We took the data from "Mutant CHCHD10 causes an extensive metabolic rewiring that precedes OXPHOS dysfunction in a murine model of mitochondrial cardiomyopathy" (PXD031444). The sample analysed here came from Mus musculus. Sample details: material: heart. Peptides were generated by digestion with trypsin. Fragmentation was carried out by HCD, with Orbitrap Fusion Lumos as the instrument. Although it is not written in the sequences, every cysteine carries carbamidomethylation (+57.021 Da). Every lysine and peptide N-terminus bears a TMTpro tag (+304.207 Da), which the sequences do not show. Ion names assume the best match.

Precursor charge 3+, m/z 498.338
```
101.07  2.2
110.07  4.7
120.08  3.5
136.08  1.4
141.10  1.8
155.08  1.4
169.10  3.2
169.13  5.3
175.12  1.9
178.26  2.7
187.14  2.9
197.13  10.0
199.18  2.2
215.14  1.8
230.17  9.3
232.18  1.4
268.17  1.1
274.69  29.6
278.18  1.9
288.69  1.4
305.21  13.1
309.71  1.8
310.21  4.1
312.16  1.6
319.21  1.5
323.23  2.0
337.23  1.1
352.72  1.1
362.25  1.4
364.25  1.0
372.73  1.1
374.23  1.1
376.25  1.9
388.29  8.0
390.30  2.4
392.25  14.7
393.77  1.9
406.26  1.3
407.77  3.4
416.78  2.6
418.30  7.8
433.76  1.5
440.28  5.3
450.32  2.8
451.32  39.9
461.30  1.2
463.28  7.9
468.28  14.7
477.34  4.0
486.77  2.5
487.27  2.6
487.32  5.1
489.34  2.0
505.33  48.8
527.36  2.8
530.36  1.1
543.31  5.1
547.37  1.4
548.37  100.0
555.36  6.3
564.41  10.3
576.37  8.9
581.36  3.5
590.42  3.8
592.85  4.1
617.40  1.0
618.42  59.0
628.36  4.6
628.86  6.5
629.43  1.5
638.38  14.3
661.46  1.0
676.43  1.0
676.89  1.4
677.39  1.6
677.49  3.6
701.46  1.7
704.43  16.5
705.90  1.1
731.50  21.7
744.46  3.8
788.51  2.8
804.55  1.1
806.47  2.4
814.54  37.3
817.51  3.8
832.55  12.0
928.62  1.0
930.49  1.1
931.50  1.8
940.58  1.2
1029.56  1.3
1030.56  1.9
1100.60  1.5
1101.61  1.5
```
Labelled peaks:
m/z 187.14: int LT-CO
m/z 197.13: int LT-H2O
m/z 215.14: int LT
m/z 274.69: y2^2+
m/z 305.21: intact tag
m/z 364.25: a1
m/z 392.25: b1
m/z 451.32: y1
m/z 477.34: a2
m/z 487.32: b2-H2O
m/z 505.33: b2
m/z 530.36: y2-H2O
m/z 548.37: y2
m/z 590.42: a3
m/z 618.42: b3
m/z 661.46: y3
m/z 731.50: b4
m/z 804.55: a5
m/z 814.54: b5-H2O
m/z 832.55: b5
Match: SIILTIPK
Confidence in the match: 99%
Mods: only the fixed ones; From protein: Coagulation factor XIII A chain (F13a1, Q8BH61); Species: Mus musculus; Observed mass: 1491.992 Da; Stretches of unproven order: none